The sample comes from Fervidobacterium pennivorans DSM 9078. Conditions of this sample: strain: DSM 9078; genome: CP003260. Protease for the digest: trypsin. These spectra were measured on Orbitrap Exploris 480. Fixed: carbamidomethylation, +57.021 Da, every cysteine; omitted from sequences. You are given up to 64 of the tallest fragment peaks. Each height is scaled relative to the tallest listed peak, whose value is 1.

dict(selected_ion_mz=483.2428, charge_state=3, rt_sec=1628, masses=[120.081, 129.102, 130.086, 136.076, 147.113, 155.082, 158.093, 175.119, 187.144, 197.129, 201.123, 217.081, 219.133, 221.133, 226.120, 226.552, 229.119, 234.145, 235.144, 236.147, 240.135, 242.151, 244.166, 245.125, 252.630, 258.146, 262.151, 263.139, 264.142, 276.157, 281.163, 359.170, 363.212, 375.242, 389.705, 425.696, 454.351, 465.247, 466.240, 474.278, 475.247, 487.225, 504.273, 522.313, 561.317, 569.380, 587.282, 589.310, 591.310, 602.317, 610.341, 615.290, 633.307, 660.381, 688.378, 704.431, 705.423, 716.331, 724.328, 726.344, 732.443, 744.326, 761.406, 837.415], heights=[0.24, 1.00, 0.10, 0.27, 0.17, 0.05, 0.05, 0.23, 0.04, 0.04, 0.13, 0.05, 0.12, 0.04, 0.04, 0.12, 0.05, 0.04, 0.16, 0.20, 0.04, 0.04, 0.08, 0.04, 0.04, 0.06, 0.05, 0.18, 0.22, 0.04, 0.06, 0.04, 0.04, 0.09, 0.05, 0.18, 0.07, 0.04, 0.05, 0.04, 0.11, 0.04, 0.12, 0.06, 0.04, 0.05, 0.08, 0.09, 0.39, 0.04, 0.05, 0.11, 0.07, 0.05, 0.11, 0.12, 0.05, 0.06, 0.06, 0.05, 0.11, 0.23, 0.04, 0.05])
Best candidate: DSRQQEISEISR [0.99]
Share of listed intensity explained: 22%; Bond coverage: 9 of 11; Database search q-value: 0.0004; Source protein: Replicative DNA helicase (Ferpe_0238, H9UA44); Precursor neutral mass: 1446.707 Da; Stretches of unproven order: D1-R3
Peak assignments:
  591.310 y5+
  744.326 b6+
  175.119 y1+
  504.273 y4+
  615.290 b5+
  375.242 y3+
  716.331 a6+
  262.151 y2+
  158.093 y1-NH3+
  487.225 b4+
  245.125 y2-NH3+
  359.170 b3+